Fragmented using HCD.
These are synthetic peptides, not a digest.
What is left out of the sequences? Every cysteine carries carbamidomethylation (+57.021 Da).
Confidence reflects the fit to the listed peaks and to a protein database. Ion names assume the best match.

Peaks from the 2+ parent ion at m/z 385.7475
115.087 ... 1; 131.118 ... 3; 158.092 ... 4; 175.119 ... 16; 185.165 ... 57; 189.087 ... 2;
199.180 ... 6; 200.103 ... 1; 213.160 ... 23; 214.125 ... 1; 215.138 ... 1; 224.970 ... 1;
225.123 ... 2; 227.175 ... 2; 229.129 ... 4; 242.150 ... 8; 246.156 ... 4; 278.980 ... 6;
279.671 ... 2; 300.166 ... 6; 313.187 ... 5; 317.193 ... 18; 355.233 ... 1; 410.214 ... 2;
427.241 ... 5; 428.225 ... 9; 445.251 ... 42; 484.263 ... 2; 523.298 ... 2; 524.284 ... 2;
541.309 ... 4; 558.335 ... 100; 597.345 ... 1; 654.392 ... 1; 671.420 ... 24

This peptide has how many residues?
The peptide has 7 residues.

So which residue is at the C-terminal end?
Arginine (R).

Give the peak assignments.
  175.119 y1 +R
  246.156 y2 +A
  317.193 y3 +A
  445.251 y4 +Q
  558.335 y5 +L
  279.671 y5²⁺
  671.420 y6 +L
  213.160 b2 +VL
  158.092 y1-NH3
  229.129 y2-NH3
  300.166 y3-NH3
  427.241 y4-H2O
  428.225 y4-NH3
  541.309 y5-NH3
  654.392 y6-NH3
  185.165 a2
  199.180 internal LL-CO
  200.103 internal QA
  227.175 internal LL
  242.150 internal LQ
  313.187 internal LQA
  355.233 internal LLQ

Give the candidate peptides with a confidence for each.
VLLQAAR (confidence 0.99)